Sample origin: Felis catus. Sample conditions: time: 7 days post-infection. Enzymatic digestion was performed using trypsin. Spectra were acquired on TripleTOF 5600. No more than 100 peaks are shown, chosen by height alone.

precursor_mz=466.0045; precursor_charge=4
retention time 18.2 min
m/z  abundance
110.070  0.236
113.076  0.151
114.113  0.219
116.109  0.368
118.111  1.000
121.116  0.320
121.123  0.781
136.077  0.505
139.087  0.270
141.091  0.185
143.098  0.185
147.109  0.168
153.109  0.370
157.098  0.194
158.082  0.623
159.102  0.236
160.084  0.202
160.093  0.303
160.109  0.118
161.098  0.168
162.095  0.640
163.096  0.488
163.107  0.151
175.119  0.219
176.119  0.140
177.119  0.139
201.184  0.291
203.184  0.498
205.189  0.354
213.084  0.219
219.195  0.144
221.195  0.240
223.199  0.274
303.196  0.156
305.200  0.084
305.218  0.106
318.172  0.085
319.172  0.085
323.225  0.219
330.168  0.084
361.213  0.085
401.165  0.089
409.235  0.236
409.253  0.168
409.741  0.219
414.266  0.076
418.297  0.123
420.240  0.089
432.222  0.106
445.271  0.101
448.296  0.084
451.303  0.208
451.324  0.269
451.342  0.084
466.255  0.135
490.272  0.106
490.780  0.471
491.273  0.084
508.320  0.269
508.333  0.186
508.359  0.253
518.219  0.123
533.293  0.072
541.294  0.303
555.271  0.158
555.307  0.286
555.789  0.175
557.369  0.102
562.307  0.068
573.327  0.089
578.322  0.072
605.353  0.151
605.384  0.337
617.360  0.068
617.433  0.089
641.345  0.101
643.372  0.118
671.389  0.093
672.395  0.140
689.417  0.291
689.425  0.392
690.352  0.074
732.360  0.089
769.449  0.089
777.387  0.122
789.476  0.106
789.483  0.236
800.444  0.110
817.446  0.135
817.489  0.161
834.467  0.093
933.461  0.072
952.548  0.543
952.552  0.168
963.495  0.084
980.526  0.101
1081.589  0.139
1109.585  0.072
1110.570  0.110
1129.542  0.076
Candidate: [iTRAQ8plex]-IRDQYEM[Oxidation]PGK[iTRAQ8plex]
Confidence: very high, 99%
Other possibilities: -
Modified residues: an iTRAQ 8-plex tag on the N-terminus, oxidation on M7 and an iTRAQ 8-plex tag on K10
Elemental formula: C67[13C]14H133N21[15N]2O24S
Precursor error: -7.3 ppm
Intensity explained: 32%
Protein's organism: Felis catus
Precursor neutral mass: 1859.989 Da
Matched peaks: 451.324 is y1; 508.333 is y2; 605.384 is y3; 303.196 is y3++; 418.297 is b1; 689.425 is b3; 817.489 is b4; 409.253 is b4++; 490.780 is b5++; 1109.585 is b6; 555.307 is b6++; 557.369 is b2-NH3; 672.395 is b3-NH3; 800.444 is b4-NH3; 789.483 is a4; 1081.589 is a6; 136.077 is immonium Y; 114.113 is reporter ion; 116.109 is reporter ion; 118.111 is reporter ion; 121.116 is reporter ion; 121.123 is reporter ion